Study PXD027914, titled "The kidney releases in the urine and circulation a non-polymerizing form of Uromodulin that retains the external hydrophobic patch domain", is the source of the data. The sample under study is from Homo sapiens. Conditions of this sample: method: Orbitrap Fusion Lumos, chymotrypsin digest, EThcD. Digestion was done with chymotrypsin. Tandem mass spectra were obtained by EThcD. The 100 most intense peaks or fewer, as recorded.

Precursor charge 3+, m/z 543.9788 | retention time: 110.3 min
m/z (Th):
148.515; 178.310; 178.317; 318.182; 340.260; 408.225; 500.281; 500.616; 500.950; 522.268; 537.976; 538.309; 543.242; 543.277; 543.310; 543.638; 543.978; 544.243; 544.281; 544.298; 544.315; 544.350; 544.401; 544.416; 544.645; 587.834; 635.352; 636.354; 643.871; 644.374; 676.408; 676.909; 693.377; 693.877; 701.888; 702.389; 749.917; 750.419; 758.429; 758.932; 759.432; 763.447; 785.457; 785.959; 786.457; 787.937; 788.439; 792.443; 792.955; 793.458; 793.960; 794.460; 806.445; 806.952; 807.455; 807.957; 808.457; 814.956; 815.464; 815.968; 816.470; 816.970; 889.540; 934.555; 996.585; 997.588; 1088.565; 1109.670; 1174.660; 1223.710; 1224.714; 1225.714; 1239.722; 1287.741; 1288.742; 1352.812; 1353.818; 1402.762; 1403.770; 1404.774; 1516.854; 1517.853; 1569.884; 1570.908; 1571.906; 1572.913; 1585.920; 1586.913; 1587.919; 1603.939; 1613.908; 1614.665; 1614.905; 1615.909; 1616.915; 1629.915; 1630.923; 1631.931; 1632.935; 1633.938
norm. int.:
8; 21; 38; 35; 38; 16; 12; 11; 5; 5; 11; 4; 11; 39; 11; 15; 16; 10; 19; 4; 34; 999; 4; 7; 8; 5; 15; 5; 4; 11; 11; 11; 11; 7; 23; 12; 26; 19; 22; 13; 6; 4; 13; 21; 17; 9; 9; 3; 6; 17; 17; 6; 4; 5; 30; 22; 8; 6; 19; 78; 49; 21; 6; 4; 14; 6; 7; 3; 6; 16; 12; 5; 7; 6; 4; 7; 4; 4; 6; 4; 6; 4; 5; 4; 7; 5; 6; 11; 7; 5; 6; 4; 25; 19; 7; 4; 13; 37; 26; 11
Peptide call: DFKNIKAVGPSLDLL
Chance of being right: 0.99
Theoretical neutral mass: 1628.9138 Da
Mass error: +0.5 ppm
Taxon: Homo sapiens
Measured neutral mass: 1628.915 Da
Order not shown by the fragments: D1-F2, A7-S11
Assignments:
c5^2: 318.182
c3: 408.225
c4: 522.268
p-H2O^3: 537.976
p-H2O^3 iso1: 538.309
p^3: 543.978
c11^2: 587.834
c5: 635.352
c5 iso1: 636.354
c12^2: 644.374
z13^2: 676.408
z13^2 iso1: 676.909
b13^2: 693.377
b13^2 iso1: 693.877
c13^2: 701.888
c13^2 iso1: 702.389
b14^2: 749.917
b14^2 iso1: 750.419
c14^2: 758.429
c14^2 iso1: 758.932
c14^2 iso2: 759.432
c6: 763.447
p^2: 815.464
z10: 996.585
z10+H: 997.588
z11: 1109.670
c11: 1174.660
z12: 1223.710
z12+H: 1224.714
z12+H iso1: 1225.714
y12: 1239.722
c12: 1287.741
c12 iso1: 1288.742
z13+H: 1352.812
z13+H iso1: 1353.818
c13: 1402.762
c13 iso1: 1403.770
c13 iso2: 1404.774
p: 1629.915